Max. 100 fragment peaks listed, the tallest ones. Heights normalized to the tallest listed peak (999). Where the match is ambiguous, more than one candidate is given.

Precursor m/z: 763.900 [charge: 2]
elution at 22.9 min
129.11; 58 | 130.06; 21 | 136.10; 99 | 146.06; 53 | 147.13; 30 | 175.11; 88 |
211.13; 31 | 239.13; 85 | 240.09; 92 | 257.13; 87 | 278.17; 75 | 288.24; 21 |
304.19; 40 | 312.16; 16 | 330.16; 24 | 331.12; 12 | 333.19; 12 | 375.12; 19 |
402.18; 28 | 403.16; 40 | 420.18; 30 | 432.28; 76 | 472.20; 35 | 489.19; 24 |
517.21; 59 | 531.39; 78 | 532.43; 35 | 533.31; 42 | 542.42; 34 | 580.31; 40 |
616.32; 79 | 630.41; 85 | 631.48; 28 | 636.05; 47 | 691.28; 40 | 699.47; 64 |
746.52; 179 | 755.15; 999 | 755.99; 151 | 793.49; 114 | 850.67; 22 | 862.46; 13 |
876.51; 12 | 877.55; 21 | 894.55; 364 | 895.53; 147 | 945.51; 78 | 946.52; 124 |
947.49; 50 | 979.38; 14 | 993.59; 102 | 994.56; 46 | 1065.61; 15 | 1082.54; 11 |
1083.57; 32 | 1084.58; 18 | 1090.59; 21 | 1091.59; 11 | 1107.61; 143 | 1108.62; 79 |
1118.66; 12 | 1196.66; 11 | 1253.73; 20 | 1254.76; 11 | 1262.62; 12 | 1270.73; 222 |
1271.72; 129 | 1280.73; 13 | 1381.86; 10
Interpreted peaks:
175.11 → y1
304.19 → y2
432.28 → y3
531.39 → y4
630.41 → y5
793.49 → y6
894.55 → y7
993.59 → y8
1107.61 → y9
1270.73 → y10
636.05 → y10(2+)
257.13 → b2
420.18 → b3
876.51 → y7-H2O
877.55 → y7-NH3
1090.59 → y9-NH3
1253.73 → y10-NH3
239.13 → b2-H2O
240.09 → b2-NH3
402.18 → b3-H2O
403.16 → b3-NH3
517.21 → b4-NH3
616.32 → b5-NH3
755.15 → prec-H2O(2+)
136.10 → immonium Y
532.43 → y4 iso1
631.48 → y5 iso1
895.53 → y7 iso1
994.56 → y8 iso1
1091.59 → y9-NH3 iso1
1108.62 → y9 iso1
1254.76 → y10-NH3 iso1
1271.72 → y10 iso1
Likeliest peptide: QQYNVTYVVKER 99%
Molecular formula: C68H107N19O21
Matched intensity: 71%
Cleavages seen: 10 of 11
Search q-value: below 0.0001
Protein: Filamin-B (Flnb, Q80X90)
Order not fixed by the main ion series: none

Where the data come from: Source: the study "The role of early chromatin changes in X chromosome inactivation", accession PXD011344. Sample organism: Mus musculus. Experimental condition: strain: TX1072 female embryonic stem cell line or derived clone; material: embryonic stem cell nuclear extract; extract: anti-FLAG immunoprecipitation, on-bead digest. The digest was prepared with trypsin. The peptide ions were fragmented by HCD; the mass spectrometer was Orbitrap Fusion. MS2 resolution: low (0.5 m/z tolerance).